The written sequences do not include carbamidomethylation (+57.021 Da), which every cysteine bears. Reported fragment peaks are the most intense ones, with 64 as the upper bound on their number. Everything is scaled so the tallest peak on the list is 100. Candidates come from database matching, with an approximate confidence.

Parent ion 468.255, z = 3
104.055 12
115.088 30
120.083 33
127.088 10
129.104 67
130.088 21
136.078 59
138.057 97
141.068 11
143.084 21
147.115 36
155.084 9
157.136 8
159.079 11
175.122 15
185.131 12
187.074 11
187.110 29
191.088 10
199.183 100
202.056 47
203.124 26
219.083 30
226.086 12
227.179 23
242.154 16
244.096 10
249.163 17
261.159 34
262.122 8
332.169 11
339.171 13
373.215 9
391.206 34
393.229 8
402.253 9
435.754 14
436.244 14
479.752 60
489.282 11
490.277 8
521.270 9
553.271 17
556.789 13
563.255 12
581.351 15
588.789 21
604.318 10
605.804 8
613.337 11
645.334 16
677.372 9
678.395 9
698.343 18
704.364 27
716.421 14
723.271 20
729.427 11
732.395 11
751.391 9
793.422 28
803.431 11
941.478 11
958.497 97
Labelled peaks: immonium M = 104.055; y(1)-H2O = 129.104; y(1)-NH3 = 130.088; y(1) = 147.115; a(2) = 199.183; b(2) = 227.179; y(2) = 261.159; int LAM(ox) = 332.169; y(8)++ = 479.752; y(9)-CH4SO++ = 521.270; y(9)++ = 553.271; y(10)-CH4SO++ = 556.789; y(10)++ = 588.789; y(11)-CH4SO++ = 613.337; y(11)++ = 645.334; int PEDKLD = 698.343; y(6) = 732.395; y(8)-NH3 = 941.478; y(8) = 958.497
Top candidate: LLAM(ox)PEDKLDNK
Conf.: 0.99
Elemental formula: C60H103N15O21S
Calculated mass: 1401.7174 Da
Matched intensity: 41%
Bond coverage: 7 of 11
Protein match: Oleate hydratase (RAK27_11635, A0AAW9K542)
Residues: 179-190
Taxon: Carnobacterium maltaromaticum
Measured neutral mass: 1401.743 Da
Order not fixed by the main ion series: P5-E6, D7-D10
Likely co-fragmented peptide: ADFNVPM(ox)K, charge 2, m/z 469.23; its peaks: b(2) = 187.074; y(3) = 391.206; y(4) = 490.277; y(5) = 604.318; y(6) = 751.391

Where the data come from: Experimental condition: material: bacterial cells; medium: meat simulation medium; time: exponential growth phase. Proteolysis was carried out with trypsin. Acquisition details: instrument Q Exactive HF-X, fragmentation HCD.